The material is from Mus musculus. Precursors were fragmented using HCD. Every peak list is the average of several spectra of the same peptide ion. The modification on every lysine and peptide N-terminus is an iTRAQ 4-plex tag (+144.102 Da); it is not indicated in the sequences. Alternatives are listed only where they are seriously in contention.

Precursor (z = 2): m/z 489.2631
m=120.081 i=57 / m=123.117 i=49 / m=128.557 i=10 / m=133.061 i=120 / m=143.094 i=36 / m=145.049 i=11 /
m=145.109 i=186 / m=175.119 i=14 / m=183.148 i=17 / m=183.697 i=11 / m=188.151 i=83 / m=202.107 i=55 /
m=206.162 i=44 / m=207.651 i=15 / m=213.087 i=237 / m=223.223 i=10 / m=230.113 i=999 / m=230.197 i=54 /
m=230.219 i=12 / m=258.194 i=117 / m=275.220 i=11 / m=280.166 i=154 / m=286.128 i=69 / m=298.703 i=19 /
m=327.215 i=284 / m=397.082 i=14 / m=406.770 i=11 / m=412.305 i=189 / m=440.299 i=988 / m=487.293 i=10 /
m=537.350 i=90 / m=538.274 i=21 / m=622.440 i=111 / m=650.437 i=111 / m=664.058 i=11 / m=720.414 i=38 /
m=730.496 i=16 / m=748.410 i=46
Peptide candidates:
1. LVT[+79.9663]IPPN	55%
2. LVT[+79.9663]PIPN	40%
Peak identities for the leading candidate: y1 = 133.061, tag ion = 145.109, y2-NH3 = 213.087, y2 = 230.113, a1 = 230.197, b1 = 258.194, b3-H3PO4 = 440.299, b3 = 538.274, b5-H3PO4 = 650.437, a5 = 720.414, b5 = 748.410